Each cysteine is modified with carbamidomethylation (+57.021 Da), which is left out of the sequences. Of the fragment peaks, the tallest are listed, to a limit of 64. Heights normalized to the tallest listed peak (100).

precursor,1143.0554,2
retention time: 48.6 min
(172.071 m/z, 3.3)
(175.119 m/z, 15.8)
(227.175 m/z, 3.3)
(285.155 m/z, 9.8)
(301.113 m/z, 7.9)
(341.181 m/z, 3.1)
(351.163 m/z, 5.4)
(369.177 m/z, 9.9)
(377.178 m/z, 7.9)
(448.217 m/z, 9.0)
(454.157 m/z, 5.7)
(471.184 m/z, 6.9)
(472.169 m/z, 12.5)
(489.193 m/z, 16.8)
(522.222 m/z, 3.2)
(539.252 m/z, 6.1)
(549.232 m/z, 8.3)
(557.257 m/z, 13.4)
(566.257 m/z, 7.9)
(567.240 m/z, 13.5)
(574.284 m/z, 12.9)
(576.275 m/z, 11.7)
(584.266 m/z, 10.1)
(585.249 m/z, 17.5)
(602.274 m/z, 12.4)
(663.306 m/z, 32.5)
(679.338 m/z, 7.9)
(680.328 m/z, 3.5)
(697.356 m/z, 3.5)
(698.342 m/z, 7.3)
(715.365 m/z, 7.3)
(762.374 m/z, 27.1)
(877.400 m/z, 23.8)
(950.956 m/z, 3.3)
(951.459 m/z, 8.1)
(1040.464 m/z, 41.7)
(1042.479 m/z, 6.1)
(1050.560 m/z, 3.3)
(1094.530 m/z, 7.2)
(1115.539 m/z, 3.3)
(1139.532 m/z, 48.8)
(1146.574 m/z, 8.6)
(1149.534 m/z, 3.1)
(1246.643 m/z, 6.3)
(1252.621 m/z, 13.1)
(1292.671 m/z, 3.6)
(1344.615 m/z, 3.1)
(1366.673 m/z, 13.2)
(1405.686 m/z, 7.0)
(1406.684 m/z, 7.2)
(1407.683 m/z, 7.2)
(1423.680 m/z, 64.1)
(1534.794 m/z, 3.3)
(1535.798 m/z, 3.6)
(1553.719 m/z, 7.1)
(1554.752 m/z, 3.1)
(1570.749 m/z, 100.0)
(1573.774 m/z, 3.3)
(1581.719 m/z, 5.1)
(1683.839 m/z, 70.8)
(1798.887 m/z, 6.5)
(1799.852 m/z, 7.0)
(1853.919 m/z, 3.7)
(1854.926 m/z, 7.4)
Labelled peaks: {"175.12": "y1+ +R", "377.18": "y3+ +SD", "448.22": "y4+ +A", "576.28": "y6+ +GA", "663.31": "y7+ +S", "762.37": "y8+ +V", "877.40": "y9+ +D", "1040.46": "y10+ +Y", "1139.53": "y11+ +V", "1252.62": "y12+ +I", "1366.67": "y13+ +N", "1423.68": "y14+ +G", "1570.75": "y15+ +F", "1683.84": "y16+ +I", "489.19": "b5+", "602.27": "b6+ +I", "715.37": "b7+ +I", "1146.57": "b11+", "1553.72": "y15-NH3+", "471.18": "b5-H2O+", "472.17": "b5-NH3+", "584.27": "b6-H2O+", "585.25": "b6-NH3+", "697.36": "b7-H2O+", "698.34": "b7-NH3+", "574.28": "a6+", "172.07": "internal NG", "227.18": "internal II", "285.16": "internal NGI", "301.11": "internal ENG"}
Interpretation: STENGIIFGNIVYDVSGAASDR
Confidence: 99%
Modifications: none
Chemical formula: C98H153N27O36
Precursor error: -0.4 ppm
Share of listed intensity explained: 76%
Backbone bonds with an ion: 15 of 21
Taxon: Homo sapiens

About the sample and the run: This one is from Homo sapiens. The fragments were produced by HCD.